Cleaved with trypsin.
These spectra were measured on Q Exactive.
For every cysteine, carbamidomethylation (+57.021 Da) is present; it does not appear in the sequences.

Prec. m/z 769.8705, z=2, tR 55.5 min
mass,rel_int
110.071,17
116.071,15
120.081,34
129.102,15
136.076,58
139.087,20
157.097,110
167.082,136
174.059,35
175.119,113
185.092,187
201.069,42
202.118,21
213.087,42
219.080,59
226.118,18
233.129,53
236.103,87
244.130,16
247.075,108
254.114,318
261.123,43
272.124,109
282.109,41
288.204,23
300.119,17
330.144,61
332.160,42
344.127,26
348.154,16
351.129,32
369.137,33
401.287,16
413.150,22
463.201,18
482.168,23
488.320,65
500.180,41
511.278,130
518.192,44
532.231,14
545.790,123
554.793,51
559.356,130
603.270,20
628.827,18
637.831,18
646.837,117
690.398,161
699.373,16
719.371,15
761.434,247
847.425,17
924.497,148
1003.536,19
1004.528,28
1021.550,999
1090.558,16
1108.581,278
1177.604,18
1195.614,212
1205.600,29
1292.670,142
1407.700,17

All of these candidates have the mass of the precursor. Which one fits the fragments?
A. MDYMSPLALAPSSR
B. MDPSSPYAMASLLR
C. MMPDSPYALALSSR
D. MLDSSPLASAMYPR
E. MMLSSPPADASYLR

Choose B, MDPSSPYAMASLLR. The b and y ion matches total 5 for A, 19 for B, 2 for C, 2 for D and 4 for E.

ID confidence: high
Fragment ions: 175.119 = y1, 288.204 = y2, 401.287 = y3, 488.320 = y4, 559.356 = y5, 690.398 = y6, 761.434 = y7, 924.497 = y8, 1021.550 = y9, 511.278 = y9(2+), 1108.581 = y10, 554.793 = y10(2+), 1195.614 = y11, 1292.670 = y12, 646.837 = y12(2+), 1407.700 = y13, 247.075 = b2, 344.127 = b3, 518.192 = b5, 1003.536 = y9-18, 1004.528 = y9-17, 545.790 = y10-18(2+), 1177.604 = y11-18, 637.831 = y12-18(2+), 413.150 = b4-18, 500.180 = b5-18, 219.080 = a2, 157.097 = internal-PS-28, 167.082 = internal-PS-18, 185.092 = internal-PS, 213.087 = internal-DP, 233.129 = internal-PY-28, 254.114 = internal-PSS-18, 261.123 = internal-PY, 272.124 = internal-PSS, 282.109 = internal-DPS-18, 300.119 = internal-DPS, 330.144 = internal-SPY-18, 332.160 = internal-PYA, 348.154 = internal-SPY, 463.201 = internal-PYAM, 136.076 = immonium Y